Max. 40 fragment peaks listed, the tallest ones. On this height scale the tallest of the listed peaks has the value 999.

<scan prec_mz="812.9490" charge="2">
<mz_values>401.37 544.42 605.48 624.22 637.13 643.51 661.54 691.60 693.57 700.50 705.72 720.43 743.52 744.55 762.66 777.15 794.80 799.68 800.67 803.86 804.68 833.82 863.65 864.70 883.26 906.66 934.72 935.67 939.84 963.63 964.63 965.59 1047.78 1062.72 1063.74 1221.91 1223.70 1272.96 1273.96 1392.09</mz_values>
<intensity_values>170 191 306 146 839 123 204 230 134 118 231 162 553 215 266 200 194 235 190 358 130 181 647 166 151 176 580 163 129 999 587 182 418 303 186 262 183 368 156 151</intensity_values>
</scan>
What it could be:
1) [Gln->pyro-Glu]-QKLPQLAGSSIDAVSK - 0.99
Theoretical neutral mass: 1623.8832 Da
Error: +0.2 ppm
Matched intensity: 44%
Cleavages seen: 8 of 15
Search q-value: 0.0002
Observed mass: 1623.883 Da
Stretches of unproven order: Q1-K2, P4-Q5, G8-S9, S10-D12, A13-V14, S15-K16
Peak annotations: 637.13: y13 2+, 691.60: b6, 693.57: y14 2+, 762.66: b7, 803.86: precursor-H2O 2+, 863.65: y9, 864.70: y9 isotope, 906.66: b9, 934.72: y10, 935.67: y10 isotope, 1047.78: y11, 1221.91: b12, 1272.96: y13, 1273.96: y13 isotope, 1392.09: b14

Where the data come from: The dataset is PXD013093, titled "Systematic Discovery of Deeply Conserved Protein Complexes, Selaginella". organism=Selaginella moellendorffii. Conditions of this sample: run type: fraction series; material: green tissue; extract: native protein extract, size exclusion chromatography; fraction: SEC fraction 23. The sample was digested using trypsin. Spectra were acquired on Orbitrap Fusion Lumos. Fragments were measured at unit resolution, so match them within 0.5 m/z.